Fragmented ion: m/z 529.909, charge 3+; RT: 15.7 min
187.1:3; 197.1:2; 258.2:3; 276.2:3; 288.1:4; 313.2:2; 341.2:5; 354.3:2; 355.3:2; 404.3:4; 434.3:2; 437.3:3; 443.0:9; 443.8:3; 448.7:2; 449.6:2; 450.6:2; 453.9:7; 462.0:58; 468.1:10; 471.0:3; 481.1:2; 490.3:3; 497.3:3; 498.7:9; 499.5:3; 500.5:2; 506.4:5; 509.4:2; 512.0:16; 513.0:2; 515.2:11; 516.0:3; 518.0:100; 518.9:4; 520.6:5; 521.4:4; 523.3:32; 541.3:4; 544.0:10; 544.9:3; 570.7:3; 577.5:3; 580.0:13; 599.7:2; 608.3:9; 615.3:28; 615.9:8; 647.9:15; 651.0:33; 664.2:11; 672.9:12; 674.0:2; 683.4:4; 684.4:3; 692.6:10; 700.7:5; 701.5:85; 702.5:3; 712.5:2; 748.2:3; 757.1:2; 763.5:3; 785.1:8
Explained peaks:
mz,ion
276.2,y2
664.2,y6
763.5,y7
515.2,y9(2+)
580.0,y10(2+)
615.3,y11(2+)
651.0,y12(2+)
701.5,y13(2+)
468.1,y13(3+)
187.1,b2
288.1,b3
258.2,y2-H2O
341.2,b4-H2O
541.3,b6-H2O
647.9,b13-H2O(2+)
ID: GETAAEEHVSTAEEK (0.99)
Mods: none
Molecular formula: C64H102N18O29
Theoretical neutral mass: 1586.7060 Da
Matched intensity: 37%
Bonds covered: 8 of 14
Neutral mass: 1586.705 Da
Order not shown by the fragments: G1-E2, E7-H8, S10-E13, E14-K15

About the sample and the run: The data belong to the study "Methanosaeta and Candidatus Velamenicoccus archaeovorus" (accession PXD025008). Recorded for this sample: run type: fraction series; organism: Methanosaeta and Candidatus Velamenicoccus archaeovorus (enrichment culture); material: cells; medium: methanogenic medium with limonene as carbon source; fraction: gel slice 10. Enzyme used for proteolysis: trypsin. MS/MS on LTQ Orbitrap Velos, fragmentation by CID. Low-resolution MS/MS; allow 0.5 m/z on fragment masses.